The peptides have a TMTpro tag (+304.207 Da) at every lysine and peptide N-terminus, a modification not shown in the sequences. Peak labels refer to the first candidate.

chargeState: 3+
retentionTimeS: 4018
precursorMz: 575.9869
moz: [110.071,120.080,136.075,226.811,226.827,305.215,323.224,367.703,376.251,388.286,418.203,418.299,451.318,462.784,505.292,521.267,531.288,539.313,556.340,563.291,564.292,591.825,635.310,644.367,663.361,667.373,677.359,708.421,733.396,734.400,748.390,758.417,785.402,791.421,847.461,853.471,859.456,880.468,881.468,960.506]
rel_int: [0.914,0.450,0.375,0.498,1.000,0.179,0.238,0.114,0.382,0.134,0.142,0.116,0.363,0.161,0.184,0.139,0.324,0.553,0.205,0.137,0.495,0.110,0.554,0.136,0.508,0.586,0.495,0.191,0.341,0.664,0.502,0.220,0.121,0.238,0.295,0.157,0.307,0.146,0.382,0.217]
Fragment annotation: y3 418.203; y4 531.288; y5 644.367; y6 758.417; y7 859.456; y8 960.506; b1 376.251; b2 539.313; b3 667.373; imm(Y) 136.075; whole tag 305.215
Proposed peptides:
1) AYQVTTNILNER, high
Modifications: only the fixed ones; Molecular formula: C69[13C]7H125N19[15N]2O24; Theoretical neutral mass: 1724.9382 Da; Share of listed intensity explained: 26%; Bonds covered: 9 of 11; From protein: ABC-type multidrug transporter with fused ATPase and permease domains (Bd2583, Q6MK31); Position in protein: 136-147; Taxon: Bdellovibrio bacteriovorus; Neutral mass: 1724.939 Da
Another precursor seems to contribute: SGDVAFVINTTSGR [z=3] - y5 521.267; b3 564.292; y6 635.310; b4 663.361; b5 734.400; y7 748.390; y8 847.461; b6 881.468

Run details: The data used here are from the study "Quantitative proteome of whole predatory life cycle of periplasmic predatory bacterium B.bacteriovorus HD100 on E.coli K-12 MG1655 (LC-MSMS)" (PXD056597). Organism of origin: Bdellovibrio bacteriovorus HD100. Recorded for this sample: strain: HD100 and K-12 MG1655; material: cell pellet; genotype: wild type; medium: Ca/HEPES buffer. Proteins were cut into peptides with trypsin. The instrument was Orbitrap Fusion Lumos.